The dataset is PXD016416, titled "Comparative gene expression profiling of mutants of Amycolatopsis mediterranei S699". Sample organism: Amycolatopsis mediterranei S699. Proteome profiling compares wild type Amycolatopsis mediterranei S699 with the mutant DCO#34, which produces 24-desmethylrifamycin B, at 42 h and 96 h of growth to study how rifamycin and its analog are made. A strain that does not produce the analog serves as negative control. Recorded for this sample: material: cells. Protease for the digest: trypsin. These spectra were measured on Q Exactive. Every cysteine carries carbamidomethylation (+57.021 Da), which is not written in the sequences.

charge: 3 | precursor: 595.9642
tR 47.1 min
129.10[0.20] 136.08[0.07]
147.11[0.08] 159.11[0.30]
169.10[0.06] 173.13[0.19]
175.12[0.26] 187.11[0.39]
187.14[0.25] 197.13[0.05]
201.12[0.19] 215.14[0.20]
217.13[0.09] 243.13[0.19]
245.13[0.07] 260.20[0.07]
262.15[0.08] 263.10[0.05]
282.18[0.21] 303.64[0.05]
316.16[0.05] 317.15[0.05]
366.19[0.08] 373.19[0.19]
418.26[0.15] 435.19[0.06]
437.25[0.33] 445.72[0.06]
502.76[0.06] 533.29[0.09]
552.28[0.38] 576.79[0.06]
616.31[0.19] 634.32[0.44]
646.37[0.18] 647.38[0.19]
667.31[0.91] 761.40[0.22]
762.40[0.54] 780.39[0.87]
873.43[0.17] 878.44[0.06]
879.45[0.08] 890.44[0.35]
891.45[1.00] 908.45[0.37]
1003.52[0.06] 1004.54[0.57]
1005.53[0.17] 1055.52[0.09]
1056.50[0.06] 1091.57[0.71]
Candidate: AKDFTAPFQIDDYVR (confidence 0.99)
Molecular formula: C82H120N20O25 | Calculated mass: 1784.8733 Da | Bond coverage: 8 of 14 | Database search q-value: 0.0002 | Protein match: 3-isopropylmalate dehydratase small subunit (leuD, A0A9R0U732) | Order not fixed by the main ion series: A1-A6, Y13-V14
Interpreted peaks:
175.12	y1
437.25	y3
552.28	y4
667.31	y5
780.39	y6
908.45	y7
1055.52	y8
576.79	y9(2+)
634.32	b6
366.19	b7(2+)
878.44	b8
890.44	y7-H2O
445.72	y7-H2O(2+)
616.31	b6-H2O
373.19	int(PFQ)
435.19	int(DFTA)
136.08	immonium Y